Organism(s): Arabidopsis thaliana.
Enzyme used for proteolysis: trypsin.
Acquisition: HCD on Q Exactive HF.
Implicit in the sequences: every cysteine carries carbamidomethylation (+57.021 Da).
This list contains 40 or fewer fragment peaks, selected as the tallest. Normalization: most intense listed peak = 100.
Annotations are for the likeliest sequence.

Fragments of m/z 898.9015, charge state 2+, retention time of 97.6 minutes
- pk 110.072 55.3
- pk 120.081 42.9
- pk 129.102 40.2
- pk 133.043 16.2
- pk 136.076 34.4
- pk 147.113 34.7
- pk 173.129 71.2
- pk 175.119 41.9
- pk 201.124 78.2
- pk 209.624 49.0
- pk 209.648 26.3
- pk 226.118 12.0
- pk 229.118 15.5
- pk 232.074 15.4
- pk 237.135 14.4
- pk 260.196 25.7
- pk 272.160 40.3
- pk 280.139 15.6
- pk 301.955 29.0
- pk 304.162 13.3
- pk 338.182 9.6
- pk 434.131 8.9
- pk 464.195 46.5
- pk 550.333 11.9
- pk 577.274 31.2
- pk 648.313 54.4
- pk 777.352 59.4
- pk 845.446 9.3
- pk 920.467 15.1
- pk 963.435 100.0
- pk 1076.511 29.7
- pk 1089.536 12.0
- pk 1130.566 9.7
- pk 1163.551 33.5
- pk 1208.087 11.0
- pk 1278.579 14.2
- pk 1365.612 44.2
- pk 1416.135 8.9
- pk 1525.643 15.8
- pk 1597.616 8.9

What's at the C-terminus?
Arginine (R)

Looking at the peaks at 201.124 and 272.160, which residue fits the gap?
The gap comes to 71.036. The residue that fits is alanine (A), residue mass 71.037.

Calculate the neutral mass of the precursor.
1795.788 Da = 2 × (m/z − 1.00728).

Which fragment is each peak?
175.119 y1 +R; 304.162 y2 +E; 464.195 y3 +C; 577.274 y4 +L; 648.313 y5 +A; 777.352 y6 +E; 963.435 y7 +W; 1076.511 y8 +L; 1163.551 y9 +S; 1278.579 y10 +D; 1365.612 y11 +S; 1525.643 y12 +C; 201.124 b2 +SL; 272.160 b3 +A; 173.129 a2; 232.074 internal AC; 434.131 internal ACSD; 133.043 immonium C(cam)

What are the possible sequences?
{"SLACSDSLWEALCER": "99%"}

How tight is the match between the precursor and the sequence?
Since the calculated m/z is 898.9007, the error works out to +0.8 ppm.

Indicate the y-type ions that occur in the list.
y1, y2, y3, y4, y5, y6, y7, y8, y9, y10, y11 and y12.

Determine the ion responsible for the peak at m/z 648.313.
Identity of m/z 648.313: y5 - the last 5 residues (ALCER), charge 1+.